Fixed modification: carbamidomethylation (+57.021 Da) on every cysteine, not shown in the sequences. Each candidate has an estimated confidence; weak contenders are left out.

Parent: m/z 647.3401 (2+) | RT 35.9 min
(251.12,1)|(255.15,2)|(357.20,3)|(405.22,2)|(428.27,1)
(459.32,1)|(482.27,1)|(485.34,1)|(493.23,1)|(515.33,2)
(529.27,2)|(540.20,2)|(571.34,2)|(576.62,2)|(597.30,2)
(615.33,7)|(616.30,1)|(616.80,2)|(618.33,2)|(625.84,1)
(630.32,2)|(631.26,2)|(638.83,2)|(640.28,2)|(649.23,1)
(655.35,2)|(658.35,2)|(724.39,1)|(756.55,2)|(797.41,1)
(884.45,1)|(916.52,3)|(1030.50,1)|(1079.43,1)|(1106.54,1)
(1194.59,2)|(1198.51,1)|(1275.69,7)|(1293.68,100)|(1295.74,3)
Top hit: RLSAGEWFTAR
Posterior probability: 60%
Observed mass: 1292.666 Da
Explained peaks: 428.27: b4 | 597.30: b6-17 | 638.83: precursor-17^2+ | 1030.50: b9-18

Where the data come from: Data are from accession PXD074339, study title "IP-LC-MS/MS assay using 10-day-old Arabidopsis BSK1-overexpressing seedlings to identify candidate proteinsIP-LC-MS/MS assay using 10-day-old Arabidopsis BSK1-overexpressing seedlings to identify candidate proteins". The sample comes from Arabidopsis thaliana. Protease: trypsin. Spectra from timsTOF Pro, fragmentation method CID.